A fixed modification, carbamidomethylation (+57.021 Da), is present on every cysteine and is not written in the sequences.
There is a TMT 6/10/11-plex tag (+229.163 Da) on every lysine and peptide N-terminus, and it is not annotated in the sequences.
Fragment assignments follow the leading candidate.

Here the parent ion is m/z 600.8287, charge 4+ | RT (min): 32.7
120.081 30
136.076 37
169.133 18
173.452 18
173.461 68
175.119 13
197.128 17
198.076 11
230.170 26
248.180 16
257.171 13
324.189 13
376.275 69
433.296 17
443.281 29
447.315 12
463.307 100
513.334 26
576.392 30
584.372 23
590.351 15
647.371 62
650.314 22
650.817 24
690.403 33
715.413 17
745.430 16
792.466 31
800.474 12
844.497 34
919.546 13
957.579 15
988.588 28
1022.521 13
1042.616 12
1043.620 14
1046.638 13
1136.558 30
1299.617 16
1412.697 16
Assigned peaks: 120.08 (Imm-F) | 136.08 (Imm-Y) | 169.13 (PV-CO internal) | 197.13 (PV internal) | 230.17 (tag ion) | 376.28 (y1) | 443.28 (b2) | 463.31 (y2) | 576.39 (y3) | 590.35 (b3) | 647.37 (b4) | 792.47 (y5) | 988.59 (y7) | 1022.52 (b7) | 1136.56 (b8) | 1299.62 (b9) | 1412.70 (b10)
Assignment: VNFGPYDNYIPVSELSK
Confidence: 0.99
Elemental formula: C106[13C]8H172N22[15N]2O32
Explained intensity: 55%
Taxon: Homo sapiens
Neutral mass: 2399.286 Da
Stretches of unproven order: V1-N2, P5-D7, P11-V12, S13-E14

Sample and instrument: The sample comes from Homo sapiens. The digestion used trypsin. Peptides were fragmented with HCD and the spectra were recorded on Orbitrap Fusion.